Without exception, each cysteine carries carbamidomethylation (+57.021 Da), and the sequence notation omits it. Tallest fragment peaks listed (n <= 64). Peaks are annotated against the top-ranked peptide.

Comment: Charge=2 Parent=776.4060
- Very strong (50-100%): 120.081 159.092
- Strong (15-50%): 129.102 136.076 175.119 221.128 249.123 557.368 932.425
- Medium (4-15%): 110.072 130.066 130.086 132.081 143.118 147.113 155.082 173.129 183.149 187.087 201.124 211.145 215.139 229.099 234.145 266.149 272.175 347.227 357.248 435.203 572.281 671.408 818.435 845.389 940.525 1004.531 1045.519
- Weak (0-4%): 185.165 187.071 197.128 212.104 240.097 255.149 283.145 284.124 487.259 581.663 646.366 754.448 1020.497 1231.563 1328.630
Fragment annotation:
ion	m/z
immonium F	120.08
y1-H2O	129.10
y1-NH3	130.09
y1	147.11
immonium W	159.09
internal LS-CO	173.13
internal PL-CO	183.15
internal LS	201.12
internal PL	211.15
internal NP	212.10
a2	221.13
y2	234.15
b2	249.12
y3	347.23
b3	435.20
y5	557.37
y6	671.41
y7-CH4SO	754.45
y8-CH4SO	940.53
y8	1004.53
Assignment: TFWLWM[Oxidation]NPLLSK
Certainty: near certain
PTMs: oxidation on M6 | Chemical formula: C76H110N16O17S | Bond coverage: 8 of 11 | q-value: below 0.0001 | Observed mass: 1550.797 Da

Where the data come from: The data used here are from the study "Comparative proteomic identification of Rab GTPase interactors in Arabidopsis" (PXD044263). In terms of species, the sample is from Arabidopsis thaliana. Sample conditions: strain: Col-0; material: roots; treatment: naphthyl acetic acid; dose: 5 µM; time: 3 days after treatment (17 days growth); medium: 0.3x Murashige and Skoog, 1% sucrose, liquid; extract: anti-GFP co-immunoprecipitation of crosslinked microsomes. Cleaved with trypsin. The instrument used was Q Exactive.